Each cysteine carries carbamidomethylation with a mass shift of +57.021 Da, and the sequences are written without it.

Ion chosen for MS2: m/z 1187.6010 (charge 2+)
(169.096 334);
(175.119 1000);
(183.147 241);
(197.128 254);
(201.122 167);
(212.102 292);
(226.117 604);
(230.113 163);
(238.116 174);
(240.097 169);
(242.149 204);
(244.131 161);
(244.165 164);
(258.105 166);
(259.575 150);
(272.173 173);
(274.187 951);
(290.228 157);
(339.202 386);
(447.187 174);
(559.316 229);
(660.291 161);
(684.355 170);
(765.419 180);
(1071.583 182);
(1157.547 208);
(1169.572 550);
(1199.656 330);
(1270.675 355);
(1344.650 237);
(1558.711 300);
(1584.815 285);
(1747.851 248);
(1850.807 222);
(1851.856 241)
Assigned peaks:
- y1, 175.119
- y2, 274.187
- y5, 559.316
- y9, 1071.583
- y11, 1199.656
- y12, 1270.675
- y15, 1584.815
- y16, 1747.851
- b2-H2O, 169.096
- int GAL, 242.149
Best hit: VSNPQTYENAAGALWNVGLDVR
Match probability: 90%
Elemental formula: C104H160N30O34
Calculated mass: 2373.1713 Da
Precursor mass error: +6.8 ppm
Backbone bonds with an ion: 8 of 21
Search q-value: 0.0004
Precursor neutral mass: 2373.187 Da

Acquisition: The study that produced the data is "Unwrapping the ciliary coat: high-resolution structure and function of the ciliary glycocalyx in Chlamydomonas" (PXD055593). Biological source: Chlamydomonas reinhardtii. Isolated cilia lysed in Tris/SDS buffer with sonication, 60 µg protein digested with trypsin and desalted; nano-LC on a 50 cm C18 column, Q Exactive HF, in-source collision-induced dissociation MS/MS for N-glycopeptide identification. The protein sample was treated with trypsin for digestion. Acquisition details: instrument Q Exactive HF, fragmentation HCD.